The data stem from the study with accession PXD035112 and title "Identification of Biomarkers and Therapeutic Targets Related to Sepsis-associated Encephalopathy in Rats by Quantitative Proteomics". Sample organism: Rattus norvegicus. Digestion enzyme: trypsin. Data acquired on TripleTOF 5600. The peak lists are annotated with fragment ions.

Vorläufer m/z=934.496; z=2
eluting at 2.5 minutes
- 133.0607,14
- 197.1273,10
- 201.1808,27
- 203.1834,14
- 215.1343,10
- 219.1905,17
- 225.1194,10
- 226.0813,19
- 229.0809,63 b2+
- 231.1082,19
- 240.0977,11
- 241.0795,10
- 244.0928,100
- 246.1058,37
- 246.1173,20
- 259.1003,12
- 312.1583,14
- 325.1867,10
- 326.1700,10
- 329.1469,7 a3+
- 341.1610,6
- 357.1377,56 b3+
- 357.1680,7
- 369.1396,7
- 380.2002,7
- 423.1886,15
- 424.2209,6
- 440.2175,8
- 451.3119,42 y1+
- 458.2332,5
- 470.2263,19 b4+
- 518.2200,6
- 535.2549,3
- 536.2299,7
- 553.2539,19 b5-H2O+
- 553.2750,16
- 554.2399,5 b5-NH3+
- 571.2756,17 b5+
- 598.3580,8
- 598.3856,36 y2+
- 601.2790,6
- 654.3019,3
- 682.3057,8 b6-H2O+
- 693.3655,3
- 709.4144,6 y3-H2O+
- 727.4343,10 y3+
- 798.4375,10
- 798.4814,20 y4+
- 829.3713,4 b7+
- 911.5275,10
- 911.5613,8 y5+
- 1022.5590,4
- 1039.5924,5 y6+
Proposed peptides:
1. [+42.0106]-ADQLTEEQIAEFK[+304.2054] [99%]
Molecular formula: C75[13C]7H130N19[15N]O29
Monoisotopic mass: 1866.9518 Da